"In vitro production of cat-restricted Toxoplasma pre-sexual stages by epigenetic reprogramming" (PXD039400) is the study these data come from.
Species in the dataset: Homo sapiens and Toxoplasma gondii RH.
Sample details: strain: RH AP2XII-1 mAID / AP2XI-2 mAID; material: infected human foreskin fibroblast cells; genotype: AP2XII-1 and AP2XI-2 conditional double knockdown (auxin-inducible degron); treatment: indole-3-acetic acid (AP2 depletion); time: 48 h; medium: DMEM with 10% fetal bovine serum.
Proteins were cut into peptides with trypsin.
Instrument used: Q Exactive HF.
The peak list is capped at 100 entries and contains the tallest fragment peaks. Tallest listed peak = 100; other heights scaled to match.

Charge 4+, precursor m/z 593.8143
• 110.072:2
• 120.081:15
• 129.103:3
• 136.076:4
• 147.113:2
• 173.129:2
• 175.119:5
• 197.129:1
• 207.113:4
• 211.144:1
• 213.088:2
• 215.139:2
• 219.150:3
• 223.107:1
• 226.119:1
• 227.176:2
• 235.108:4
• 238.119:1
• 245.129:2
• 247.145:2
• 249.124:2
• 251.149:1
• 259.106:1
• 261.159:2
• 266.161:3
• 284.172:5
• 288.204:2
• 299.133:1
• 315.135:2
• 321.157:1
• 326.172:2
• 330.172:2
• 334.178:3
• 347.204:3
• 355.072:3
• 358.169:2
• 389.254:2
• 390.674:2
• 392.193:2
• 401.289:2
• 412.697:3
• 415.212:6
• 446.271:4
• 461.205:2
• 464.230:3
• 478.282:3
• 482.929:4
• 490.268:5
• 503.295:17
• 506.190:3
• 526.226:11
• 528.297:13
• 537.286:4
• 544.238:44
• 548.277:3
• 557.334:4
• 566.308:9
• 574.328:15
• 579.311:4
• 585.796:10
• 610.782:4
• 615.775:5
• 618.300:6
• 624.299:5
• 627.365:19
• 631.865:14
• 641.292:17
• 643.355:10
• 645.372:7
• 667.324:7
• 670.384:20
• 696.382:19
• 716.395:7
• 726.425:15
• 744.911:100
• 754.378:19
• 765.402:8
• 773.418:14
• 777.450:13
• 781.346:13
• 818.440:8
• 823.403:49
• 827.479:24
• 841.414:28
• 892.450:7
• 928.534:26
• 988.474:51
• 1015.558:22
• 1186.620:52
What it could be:
1. KGGEGDPLSFVVGNSTTVVLMHK	99%
Mods: none
Molecular formula: C104H170N28O33S
Calculated mass: 2371.2206 Da
Precursor mass error: +3.2 ppm
Backbone bonds with an ion: 16 of 22
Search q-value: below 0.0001
Residues the ladder does not order: K1-D6, G13-N14
Fragment annotation: immonium H = 110.07, immonium F = 120.08, y1-H2O = 129.10, y1 = 147.11, int(SF-CO) = 207.11, int(PL) = 211.14, int(DP) = 213.09, int(FV-CO) = 219.15, b3-NH3 = 226.12, int(SF) = 235.11, int(FV) = 247.15, int(GNS) = 259.11, y2-H2O = 266.16, y2 = 284.17, int(DPL) = 326.17, int(SFV) = 334.18, b9-NH3²⁺ = 412.70, y3 = 415.21, b6-H2O = 526.23, y4 = 528.30, b6 = 544.24, y5 = 627.37, b7 = 641.29, y12²⁺ = 643.36, y6 = 726.43, b8 = 754.38, b9-H2O = 823.40, y7 = 827.48, b9 = 841.41, y8 = 928.53, b10 = 988.47, y9 = 1015.56, b12 = 1186.62